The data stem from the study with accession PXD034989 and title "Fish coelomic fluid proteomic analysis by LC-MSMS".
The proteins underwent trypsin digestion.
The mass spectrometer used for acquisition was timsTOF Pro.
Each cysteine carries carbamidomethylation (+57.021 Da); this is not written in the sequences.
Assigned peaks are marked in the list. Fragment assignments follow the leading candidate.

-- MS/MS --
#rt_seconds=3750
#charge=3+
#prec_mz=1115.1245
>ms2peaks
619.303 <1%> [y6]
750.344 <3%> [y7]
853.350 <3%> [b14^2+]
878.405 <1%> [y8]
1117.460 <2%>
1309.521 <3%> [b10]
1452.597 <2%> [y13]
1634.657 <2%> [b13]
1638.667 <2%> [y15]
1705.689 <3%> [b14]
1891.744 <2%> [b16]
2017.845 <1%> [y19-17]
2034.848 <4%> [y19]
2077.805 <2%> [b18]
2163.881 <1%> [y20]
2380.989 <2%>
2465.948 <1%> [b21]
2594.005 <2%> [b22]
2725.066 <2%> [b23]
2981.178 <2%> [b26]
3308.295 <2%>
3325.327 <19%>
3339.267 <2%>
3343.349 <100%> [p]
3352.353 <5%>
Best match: FDYTHWNTDEPNNAGEGEDCLQMNAASEK
Probability: 90%
Modified residues: only the fixed ones
Formula: C139H199N39O54S2
Calculated mass: 3342.3466 Da
Precursor mass error: +1.5 ppm